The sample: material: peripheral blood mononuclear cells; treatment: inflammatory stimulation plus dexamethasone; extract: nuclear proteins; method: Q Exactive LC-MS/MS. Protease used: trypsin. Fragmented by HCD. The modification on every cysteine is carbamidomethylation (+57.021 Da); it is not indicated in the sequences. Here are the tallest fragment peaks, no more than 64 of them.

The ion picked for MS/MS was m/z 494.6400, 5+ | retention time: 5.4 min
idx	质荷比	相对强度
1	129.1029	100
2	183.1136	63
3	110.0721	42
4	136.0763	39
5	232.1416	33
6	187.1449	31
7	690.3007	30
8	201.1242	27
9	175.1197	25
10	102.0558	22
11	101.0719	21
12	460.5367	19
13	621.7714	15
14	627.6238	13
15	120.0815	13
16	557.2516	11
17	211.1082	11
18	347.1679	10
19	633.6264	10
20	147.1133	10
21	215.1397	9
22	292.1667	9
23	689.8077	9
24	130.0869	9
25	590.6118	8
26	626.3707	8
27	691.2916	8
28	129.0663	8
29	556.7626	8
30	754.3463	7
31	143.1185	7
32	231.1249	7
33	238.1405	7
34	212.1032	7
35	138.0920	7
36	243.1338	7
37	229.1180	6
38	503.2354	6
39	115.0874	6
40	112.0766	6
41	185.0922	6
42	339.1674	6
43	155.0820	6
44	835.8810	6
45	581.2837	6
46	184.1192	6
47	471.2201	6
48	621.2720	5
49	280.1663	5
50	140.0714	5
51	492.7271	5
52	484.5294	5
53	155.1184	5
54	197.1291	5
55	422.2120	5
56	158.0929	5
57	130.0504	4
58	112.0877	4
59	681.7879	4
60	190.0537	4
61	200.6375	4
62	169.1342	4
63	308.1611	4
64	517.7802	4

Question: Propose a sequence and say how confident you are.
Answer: EVQTIEVYKHEECSRPHN(+0.98)GR, probability 0.99

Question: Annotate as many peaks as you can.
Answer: Imm-Q (101.0719), a1 (102.0558), Imm-H (110.0721), Imm-R-NH3 (112.0877), Imm-Y (136.0763), y1-NH3 (158.0929), y1 (175.1197), internal-TI-CO (187.1449), internal-TI-H2O (197.1291), a2 (201.1242), b2-H2O (211.1082), internal-TI (215.1397), b2 (229.1180), y2 (232.1416), internal-IE (243.1338), internal-YK (292.1667), b3-H2O (339.1674), y3 (347.1679), y11^3 (460.5367), y8^2 (492.7271), y12^3 (503.2354), y9^2 (557.2516), y5 (581.2837), y14^3 (590.6118), y10^2 (621.7714), y15^3 (633.6264), y11-NH3^2 (681.7879), y11^2 (690.3007), y12^2 (754.3463), y13^2 (835.8810)

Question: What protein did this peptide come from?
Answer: THO complex subunit 6 (THOC6, Q86W42), residues 202 to 221.

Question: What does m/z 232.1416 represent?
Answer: Ion: y2. m/z: 232.1416. Corresponds to the last 2 residues (GR), charge 1+.

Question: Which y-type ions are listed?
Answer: y1, y2, y3, y5, y8, y9, y10, y11, y12, y13, y14 and y15.

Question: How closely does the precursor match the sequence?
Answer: Computed m/z 494.6373, giving +5.4 ppm error.